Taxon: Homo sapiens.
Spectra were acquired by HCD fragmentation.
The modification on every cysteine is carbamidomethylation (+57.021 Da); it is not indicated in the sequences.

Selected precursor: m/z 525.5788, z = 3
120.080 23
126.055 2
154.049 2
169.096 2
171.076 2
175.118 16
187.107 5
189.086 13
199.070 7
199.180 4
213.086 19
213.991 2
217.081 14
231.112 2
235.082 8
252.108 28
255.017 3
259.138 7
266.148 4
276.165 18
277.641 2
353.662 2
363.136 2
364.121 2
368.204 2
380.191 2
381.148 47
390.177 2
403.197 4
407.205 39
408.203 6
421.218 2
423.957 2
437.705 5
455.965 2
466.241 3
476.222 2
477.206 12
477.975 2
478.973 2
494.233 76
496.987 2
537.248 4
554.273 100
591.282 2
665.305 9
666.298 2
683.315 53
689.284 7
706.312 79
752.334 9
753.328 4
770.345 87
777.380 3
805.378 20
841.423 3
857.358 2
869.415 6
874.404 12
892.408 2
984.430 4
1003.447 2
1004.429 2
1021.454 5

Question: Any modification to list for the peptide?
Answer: No modification to report.

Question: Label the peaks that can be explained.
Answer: 120.080 is imm(F) | 169.096 is internal VS-18 | 175.118 is y1 | 187.107 is internal VS | 189.086 is internal SE-28 | 199.070 is internal SE-18 | 213.086 is internal PD | 217.081 is internal SE | 235.082 is b2-17 | 252.108 is b2 | 259.138 is y2-17 | 276.165 is y2 | 277.641 is y4^2 | 353.662 is b6^2 | 363.136 is b3-18 | 364.121 is b3-17 | 380.191 is internal HEL | 381.148 is b3 | 390.177 is y3-17 | 403.197 is b7^2 | 407.205 is y3 | 437.705 is b8-18^2 | 466.241 is a4 | 476.222 is b4-18 | 477.206 is b4-17 | 494.233 is b4 | 537.248 is y4-17 | 554.273 is y4 | 591.282 is b5 | 665.305 is y5-18 | 683.315 is y5 | 689.284 is b6-17 | 706.312 is b6 | 752.334 is y6-18 | 770.345 is y6 | 777.380 is a7 | 805.378 is b7 | 869.415 is y7 | 874.404 is b8-18 | 892.408 is b8 | 984.430 is y8 | 1003.447 is b9-18 | 1004.429 is b9-17 | 1021.454 is b9

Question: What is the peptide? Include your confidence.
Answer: NHELPDVSEFMTR (secure)

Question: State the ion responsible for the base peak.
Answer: m/z 554.273 is assigned as y4, that is, the last 4 residues (FMTR), charge 1+.

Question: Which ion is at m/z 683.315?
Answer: m/z: 683.315 | Ion: y5 | Description: the last 5 residues (EFMTR), charge 1+

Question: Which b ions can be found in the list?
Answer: b2, b3, b4, b5, b6, b7, b8 and b9.